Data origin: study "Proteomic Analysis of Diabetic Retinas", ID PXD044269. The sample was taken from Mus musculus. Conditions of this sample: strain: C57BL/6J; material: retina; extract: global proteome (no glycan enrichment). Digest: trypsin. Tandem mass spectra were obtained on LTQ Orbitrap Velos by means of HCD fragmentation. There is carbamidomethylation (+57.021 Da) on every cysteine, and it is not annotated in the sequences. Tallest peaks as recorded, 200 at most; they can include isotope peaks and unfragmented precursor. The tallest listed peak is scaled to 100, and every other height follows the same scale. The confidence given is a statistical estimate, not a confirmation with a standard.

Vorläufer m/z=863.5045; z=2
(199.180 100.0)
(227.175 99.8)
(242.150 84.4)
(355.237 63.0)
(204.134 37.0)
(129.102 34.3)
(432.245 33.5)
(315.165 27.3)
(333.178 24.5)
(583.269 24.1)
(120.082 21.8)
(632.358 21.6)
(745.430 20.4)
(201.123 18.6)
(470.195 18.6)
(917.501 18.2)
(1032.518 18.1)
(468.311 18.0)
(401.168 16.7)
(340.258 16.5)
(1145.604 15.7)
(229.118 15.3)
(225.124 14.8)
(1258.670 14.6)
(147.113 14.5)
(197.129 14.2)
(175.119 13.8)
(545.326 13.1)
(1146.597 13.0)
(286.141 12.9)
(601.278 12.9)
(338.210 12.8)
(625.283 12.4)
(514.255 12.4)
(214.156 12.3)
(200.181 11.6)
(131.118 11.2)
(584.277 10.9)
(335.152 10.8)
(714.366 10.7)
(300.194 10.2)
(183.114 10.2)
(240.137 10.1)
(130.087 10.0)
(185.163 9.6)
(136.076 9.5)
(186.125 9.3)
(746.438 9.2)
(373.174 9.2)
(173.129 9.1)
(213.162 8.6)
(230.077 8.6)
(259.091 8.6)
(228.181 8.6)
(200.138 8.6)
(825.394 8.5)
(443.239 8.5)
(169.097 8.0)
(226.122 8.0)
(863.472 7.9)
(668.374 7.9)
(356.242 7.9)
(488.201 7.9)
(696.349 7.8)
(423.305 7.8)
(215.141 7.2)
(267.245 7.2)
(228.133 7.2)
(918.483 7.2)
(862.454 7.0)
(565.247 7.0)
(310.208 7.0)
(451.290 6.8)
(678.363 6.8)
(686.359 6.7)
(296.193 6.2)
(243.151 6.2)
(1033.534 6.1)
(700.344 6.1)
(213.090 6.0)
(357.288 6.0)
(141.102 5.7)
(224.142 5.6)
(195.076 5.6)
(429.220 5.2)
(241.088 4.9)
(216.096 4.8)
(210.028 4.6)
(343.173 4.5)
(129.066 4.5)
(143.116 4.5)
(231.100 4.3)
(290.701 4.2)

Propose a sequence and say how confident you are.
  LIIQLLDGDLSLVEGK - 99%

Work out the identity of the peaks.
199.180 [a2]; 227.175 [b2]; 204.134 [y2]; 129.102 [y1-H2O]; 432.245 [y4]; 315.165 [y3-H2O]; 333.178 [y3]; 632.358 [y6]; 917.501 [y9]; 1032.518 [y10]; 468.311 [b4]; 401.168 [int LDGD]; 340.258 [b3]; 1145.604 [y11]; 1258.670 [y12]; 147.113 [y1]; 545.326 [y5]; 286.141 [int LDG]; 130.087 [y1-NH3]; 186.125 [y2-H2O]; 373.174 [int GDLS]; 228.181 [b2 isotope]; 451.290 [b4-NH3]

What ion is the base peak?
That peak, m/z 199.180, is a2: the first 2 residues (LI), charge 1+, minus CO.

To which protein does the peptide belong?
Interphotoreceptor matrix proteoglycan 1 (Impg1, Q8R1W8), residues 360 to 375.

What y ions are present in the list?
y1, y2, y3, y4, y5, y6, y9, y10, y11 and y12.